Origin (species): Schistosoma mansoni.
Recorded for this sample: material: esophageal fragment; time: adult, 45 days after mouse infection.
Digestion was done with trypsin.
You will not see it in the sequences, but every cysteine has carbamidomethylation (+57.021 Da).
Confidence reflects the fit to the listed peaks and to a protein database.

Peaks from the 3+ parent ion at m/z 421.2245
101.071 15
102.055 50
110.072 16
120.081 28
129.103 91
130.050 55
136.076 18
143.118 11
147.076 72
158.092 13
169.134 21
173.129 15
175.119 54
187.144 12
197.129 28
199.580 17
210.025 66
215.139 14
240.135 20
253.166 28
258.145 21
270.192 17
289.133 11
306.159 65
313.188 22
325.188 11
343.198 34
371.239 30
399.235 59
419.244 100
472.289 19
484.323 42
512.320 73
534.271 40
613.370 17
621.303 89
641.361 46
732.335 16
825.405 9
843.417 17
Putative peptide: LRELESDLMR (confidence 0.99)
Chemical formula: C52H92N16O18S
Theoretical neutral mass: 1260.6496 Da
Bond coverage: 8 of 9
Protein match: Septin-7.2 (G4VAK1)
Order not fixed by the main ion series: L1-R2
Fragment ions: imm(E) 102.055, y(1)-17 158.092, y(1) 175.119, b(2)-17 253.166, b(2) 270.192, y(2)-17 289.133, y(2) 306.159, a(3) 371.239, b(3) 399.235, y(3) 419.244, a(4) 484.323, b(4) 512.320, y(4) 534.271, a(5) 613.370, y(5) 621.303, b(5) 641.361, y(6)-18 732.335, b(7)-18 825.405, b(7) 843.417